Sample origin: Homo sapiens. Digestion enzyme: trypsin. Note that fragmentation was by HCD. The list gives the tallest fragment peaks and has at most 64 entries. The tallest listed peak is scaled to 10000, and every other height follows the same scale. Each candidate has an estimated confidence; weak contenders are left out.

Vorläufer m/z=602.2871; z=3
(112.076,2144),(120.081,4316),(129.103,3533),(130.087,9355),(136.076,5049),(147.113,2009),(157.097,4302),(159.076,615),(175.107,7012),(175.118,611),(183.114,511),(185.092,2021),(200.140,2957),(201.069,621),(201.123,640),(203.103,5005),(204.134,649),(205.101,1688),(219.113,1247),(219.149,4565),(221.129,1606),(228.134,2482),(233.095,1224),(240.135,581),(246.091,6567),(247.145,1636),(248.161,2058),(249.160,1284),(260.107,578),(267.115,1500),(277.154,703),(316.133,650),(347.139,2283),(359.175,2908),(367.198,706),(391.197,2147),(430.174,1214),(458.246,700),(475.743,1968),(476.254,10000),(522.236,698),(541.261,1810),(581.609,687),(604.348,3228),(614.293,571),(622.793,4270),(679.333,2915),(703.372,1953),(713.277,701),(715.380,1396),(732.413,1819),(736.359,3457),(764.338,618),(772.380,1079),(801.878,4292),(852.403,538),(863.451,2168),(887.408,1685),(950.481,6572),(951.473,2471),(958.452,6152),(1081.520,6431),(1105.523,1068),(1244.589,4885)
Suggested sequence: TTMNLYMSMQKPMTK
Conf.: secure, 99%
Error: +0.2 ppm
Intensity explained: 73%
Protein: WASH complex subunit 4 (WASHC4, Q2M389)
Protein's organism: Homo sapiens
Fragment annotation:
129.103	y1-H2O
130.087	y1-NH3
136.076	imm Y
147.113	y1
175.107	a2
185.092	b2-H2O
200.140	internal NL-CO
203.103	b2
205.101	internal TM-CO
228.134	internal NL
233.095	internal TM
246.091	internal MN
248.161	y2
249.160	internal LY-CO
260.107	internal MQ
277.154	internal LY
316.133	b3-H2O
347.139	internal TMN
359.175	internal MNL
391.197	internal NLY
430.174	b4-H2O
458.246	y4-H2O
475.743	y8(2+)
476.254	y4
522.236	internal MNLY
541.261	y9(2+)
604.348	y5
622.793	y10(2+)
679.333	y11(2+)
715.380	y6-NH3
732.413	y6
736.359	y12(2+)
801.878	y13(2+)
852.403	y14(2+)
863.451	y7
950.481	y8
1081.520	y9
1244.589	y10